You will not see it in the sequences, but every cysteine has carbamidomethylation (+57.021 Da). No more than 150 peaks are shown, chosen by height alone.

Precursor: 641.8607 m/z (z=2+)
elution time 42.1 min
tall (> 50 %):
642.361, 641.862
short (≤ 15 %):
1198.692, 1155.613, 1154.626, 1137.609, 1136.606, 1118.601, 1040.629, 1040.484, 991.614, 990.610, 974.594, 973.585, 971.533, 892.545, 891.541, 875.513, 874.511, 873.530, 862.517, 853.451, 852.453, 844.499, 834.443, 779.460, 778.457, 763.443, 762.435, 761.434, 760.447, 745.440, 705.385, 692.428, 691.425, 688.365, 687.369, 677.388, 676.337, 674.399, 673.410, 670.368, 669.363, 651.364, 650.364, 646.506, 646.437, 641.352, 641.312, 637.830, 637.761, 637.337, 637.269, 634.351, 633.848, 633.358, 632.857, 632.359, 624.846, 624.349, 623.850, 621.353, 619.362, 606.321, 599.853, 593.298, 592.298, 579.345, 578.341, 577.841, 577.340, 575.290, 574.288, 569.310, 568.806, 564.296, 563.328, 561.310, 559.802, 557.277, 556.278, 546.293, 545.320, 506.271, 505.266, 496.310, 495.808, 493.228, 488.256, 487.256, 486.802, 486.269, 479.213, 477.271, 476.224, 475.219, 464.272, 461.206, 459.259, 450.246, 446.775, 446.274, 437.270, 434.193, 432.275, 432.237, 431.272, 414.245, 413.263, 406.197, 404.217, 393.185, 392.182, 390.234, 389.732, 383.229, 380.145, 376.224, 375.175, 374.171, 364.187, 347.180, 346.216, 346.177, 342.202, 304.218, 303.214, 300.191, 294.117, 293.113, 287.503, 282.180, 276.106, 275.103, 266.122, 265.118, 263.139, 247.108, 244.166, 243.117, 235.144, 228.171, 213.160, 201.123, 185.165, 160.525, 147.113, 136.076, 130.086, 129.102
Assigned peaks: 641.86 prec++ | 642.36 prec++ 13C | 632.86 prec-H2O++ | 633.36 prec-H2O++ 13C | 778.46 y6 | 293.11 b2 | 891.54 y7 | 392.18 b3 | 495.81 y8++ | 578.34 y4 | 265.12 a2 | 691.43 y5 | 779.46 y6 13C | 496.31 y8++ 13C | 892.55 y7 13C | 446.27 y7++ | 990.61 y8 | 374.17 b3-H2O | 577.34 y9++ | 577.84 y9++ 13C | 574.29 b5-H2O | 431.27 y3 | 991.61 y8 13C | 505.27 b4 | 446.78 y7++ 13C | 275.10 b2-H2O | 579.35 y4 13C | 692.43 y5 13C | 393.19 b3 13C | 303.21 y2 | 294.12 b2 13C | 592.30 b5 | 129.10 y1-H2O | 389.73 y6++ | 487.26 b4-H2O | 687.37 b6-H2O | 147.11 y1 | 761.43 y6-NH3 | 1136.61 b9 | 375.18 b3-H2O 13C | 477.27 a4 | 266.12 a2 13C | 575.29 b5-H2O 13C | 760.45 y6-H2O | 874.51 y7-NH3 | 1137.61 b9 13C | 705.39 b6 | 213.16 internal VL | 561.31 y4-NH3 | 568.81 b9++ | 873.53 y7-H2O | 506.27 b4 13C | 300.19 internal VLS | 432.28 y3 13C | 185.17 internal VL-CO | 136.08 immonium Y | 376.22 internal YVL | 390.23 y6++ 13C | 973.59 y8-NH3 | 674.40 y5-NH3 | 569.31 b9++ 13C | 486.80 y8-H2O++ | 762.44 y6-NH3 13C | 852.45 b7 | 201.12 internal LS | 263.14 internal YV | 130.09 y1-NH3 | 364.19 a3 | 593.30 b5 13C | 545.32 internal LFQR | 677.39 a6 | 437.27 y7-H2O++ | 488.26 b4-H2O 13C | 875.51 y7-NH3 13C | 834.44 b7-H2O | 346.22 y5++ | 413.26 y3-H2O | 559.80 b9-H2O++ | 282.18 internal VLS-H2O | 432.24 internal FQR | 1118.60 b9-H2O | 276.11 b2-H2O 13C | 304.22 y2 13C | 853.45 b7 13C | 414.25 y3-NH3 | 235.14 internal YV-CO | 974.59 y8-NH3 13C
Proposed peptide: EYVLSLFQRK
Chance of being right: 99%
Modified residues: none; Elemental formula: C60H95N15O16; Monoisotopic mass: 1281.7081 Da; Share of listed intensity explained: 97%; Cleavages seen: 9 of 9; Residues the ladder does not order: none

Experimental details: Recorded for this sample: run type: standard. Fragmentation | HCD. The sample consists of synthetic peptides.